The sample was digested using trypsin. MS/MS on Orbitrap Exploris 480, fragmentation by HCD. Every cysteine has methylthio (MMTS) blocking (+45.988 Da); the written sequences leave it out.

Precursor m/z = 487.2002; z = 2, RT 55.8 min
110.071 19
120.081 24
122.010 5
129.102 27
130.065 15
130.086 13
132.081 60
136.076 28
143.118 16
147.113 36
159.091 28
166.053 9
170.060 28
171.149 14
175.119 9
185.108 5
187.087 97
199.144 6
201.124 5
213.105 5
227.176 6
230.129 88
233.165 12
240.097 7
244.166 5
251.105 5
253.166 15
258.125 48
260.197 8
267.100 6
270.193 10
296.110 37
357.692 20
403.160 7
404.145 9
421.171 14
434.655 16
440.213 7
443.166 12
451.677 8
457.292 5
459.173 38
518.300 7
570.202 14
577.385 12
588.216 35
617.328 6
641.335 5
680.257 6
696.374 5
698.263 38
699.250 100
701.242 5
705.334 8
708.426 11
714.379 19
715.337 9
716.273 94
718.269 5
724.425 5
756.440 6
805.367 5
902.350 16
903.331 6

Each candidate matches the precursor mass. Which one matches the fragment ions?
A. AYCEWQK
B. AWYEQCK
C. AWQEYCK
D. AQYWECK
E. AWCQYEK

The peptide is AWQEYCK (C). Ion matches (b and y): 3 for A, 6 for B, 8 for C, 4 for D and 5 for E.

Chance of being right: 99%
Peaks accounted for: 147.113 y1, 296.110 y2, 459.173 y3, 588.216 y4, 716.273 y5, 902.350 y6, 451.677 y6++, 258.125 b2, 129.102 y1-H2O, 130.086 y1-NH3, 570.202 y4-H2O, 698.263 y5-H2O, 699.250 y5-NH3, 443.166 y6-NH3++, 230.129 a2, 403.160 int QEY-H2O, 421.171 int QEY, 136.076 imm. Y, 159.091 imm. W